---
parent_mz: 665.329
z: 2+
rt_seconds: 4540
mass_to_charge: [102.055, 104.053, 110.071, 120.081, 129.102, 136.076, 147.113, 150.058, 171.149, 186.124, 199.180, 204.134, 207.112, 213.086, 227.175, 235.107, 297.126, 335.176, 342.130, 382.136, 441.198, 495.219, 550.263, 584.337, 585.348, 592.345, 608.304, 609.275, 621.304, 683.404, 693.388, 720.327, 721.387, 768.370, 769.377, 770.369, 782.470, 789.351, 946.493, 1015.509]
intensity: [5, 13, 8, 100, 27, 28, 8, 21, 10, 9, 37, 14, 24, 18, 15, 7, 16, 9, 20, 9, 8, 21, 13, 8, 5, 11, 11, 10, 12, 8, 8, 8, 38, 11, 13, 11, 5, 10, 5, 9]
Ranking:
1) LIIDHEPQSFM - 99%
Backbone bonds with an ion: 6 of 10 | Protein: Replication restart protein PriA (priA, Q8CWY3)
Peak annotations:
- 102.055: imm. E
- 104.053: imm. M
- 110.071: imm. H
- 120.081: imm. F
- 150.058: y1
- 199.180: a2
- 207.112: internal SF-CO
- 227.175: b2
- 235.107: internal SF
- 297.126: y2
- 382.136: internal DHE
- 495.219: internal IDHE
- 592.345: b5
- 609.275: y5
- 693.388: a6
- 721.387: b6
- 946.493: b8

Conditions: The biological material was derived from Streptococcus mutans serotype C. Sample details: material: cytoplasmic membrane; medium: Terleckyj defined medium; genotype: sfp deletion. The peptides result from digestion with trypsin. MS/MS acquired on Q Exactive HF.